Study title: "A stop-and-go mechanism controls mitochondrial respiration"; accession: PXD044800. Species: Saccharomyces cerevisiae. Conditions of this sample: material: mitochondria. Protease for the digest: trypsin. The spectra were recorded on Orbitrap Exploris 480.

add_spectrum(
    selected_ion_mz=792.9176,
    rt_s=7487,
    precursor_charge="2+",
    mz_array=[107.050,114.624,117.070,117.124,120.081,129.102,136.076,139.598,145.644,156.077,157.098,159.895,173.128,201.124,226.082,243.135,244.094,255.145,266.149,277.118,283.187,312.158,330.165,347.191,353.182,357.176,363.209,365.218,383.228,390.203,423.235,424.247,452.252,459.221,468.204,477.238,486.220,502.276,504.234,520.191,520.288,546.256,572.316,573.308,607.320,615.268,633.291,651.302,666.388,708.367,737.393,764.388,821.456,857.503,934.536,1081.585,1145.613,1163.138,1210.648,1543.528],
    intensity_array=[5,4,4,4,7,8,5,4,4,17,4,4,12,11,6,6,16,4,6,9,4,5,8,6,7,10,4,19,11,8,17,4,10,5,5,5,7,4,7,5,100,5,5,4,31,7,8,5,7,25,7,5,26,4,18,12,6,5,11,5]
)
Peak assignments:
- 120.08: Imm-F
- 156.08: y1
- 173.13: internal SI-28
- 201.12: internal SI
- 243.14: internal IE
- 244.09: b3-18
- 255.15: y2
- 266.15: internal PPA
- 277.12: internal EF
- 312.16: internal SIE-18
- 330.17: internal SIE
- 353.18: internal SPPA
- 357.18: b4-18
- 365.22: internal PPAV
- 390.20: internal IEF
- 423.24: y4
- 477.24: internal SIEF
- 486.22: b5-18
- 504.23: b5
- 520.29: y5
- 607.32: y6
- 633.29: b6-18
- 651.30: b6
- 708.37: y7
- 764.39: b7
- 821.46: y8
- 934.54: y9
- 1210.65: y11
Likeliest peptide: SSSIEFLLTSPPAVH
Probability correct: 0.99
Modifications: none
Molecular formula: C72H113N17O23
Monoisotopic mass: 1583.8195 Da
Error: +0.7 ppm
Matched intensity: 70%
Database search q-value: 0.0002
Source protein: Cytochrome c oxidase subunit 1 (COX1, P00401)
Protein positions: 511-525
Species: Saccharomyces cerevisiae
Precursor neutral mass: 1583.821 Da
Specificity: one end was not made by the enzyme
Residues the ladder does not order: S1-I4, P12-A13